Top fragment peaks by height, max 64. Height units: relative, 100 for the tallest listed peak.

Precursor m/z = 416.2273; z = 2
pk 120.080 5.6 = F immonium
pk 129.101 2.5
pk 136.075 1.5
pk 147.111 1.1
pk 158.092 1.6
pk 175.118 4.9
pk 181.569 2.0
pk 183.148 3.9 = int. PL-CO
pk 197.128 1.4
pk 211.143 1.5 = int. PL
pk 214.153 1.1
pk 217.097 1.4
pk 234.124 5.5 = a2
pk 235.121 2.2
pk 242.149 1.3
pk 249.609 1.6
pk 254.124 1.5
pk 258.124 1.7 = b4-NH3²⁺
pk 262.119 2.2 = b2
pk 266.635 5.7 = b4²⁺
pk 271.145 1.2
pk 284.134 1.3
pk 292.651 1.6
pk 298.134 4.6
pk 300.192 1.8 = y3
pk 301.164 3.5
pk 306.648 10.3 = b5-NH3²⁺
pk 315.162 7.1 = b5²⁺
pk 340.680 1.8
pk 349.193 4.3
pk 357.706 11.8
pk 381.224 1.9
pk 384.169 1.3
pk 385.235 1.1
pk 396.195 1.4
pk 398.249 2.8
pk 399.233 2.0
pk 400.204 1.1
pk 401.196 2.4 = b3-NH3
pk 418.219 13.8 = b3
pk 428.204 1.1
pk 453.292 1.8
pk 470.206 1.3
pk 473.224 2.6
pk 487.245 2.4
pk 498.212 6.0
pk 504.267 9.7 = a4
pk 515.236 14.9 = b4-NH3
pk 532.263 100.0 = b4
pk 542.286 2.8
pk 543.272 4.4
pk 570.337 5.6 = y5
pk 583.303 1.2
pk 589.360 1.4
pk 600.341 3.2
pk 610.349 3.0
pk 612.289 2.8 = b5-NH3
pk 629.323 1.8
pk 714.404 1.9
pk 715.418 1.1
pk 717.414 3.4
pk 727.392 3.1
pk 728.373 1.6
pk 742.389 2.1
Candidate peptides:
1. NFRNPLA | very strong, 99%
PTMs: none
Monoisotopic mass: 830.4399 Da
Mass error: +0.2 ppm
Explained intensity: 63%
Cleavages seen: 4 of 6
Protein match: Alpha-enolase (ENO1, P06733)
Species: Homo sapiens
Measured neutral mass: 830.440 Da

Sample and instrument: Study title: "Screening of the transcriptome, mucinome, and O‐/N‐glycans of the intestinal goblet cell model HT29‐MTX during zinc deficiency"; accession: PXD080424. Sample from Homo sapiens. Proteolysis was carried out with trypsin. Spectra from Orbitrap Eclipse, fragmentation method HCD.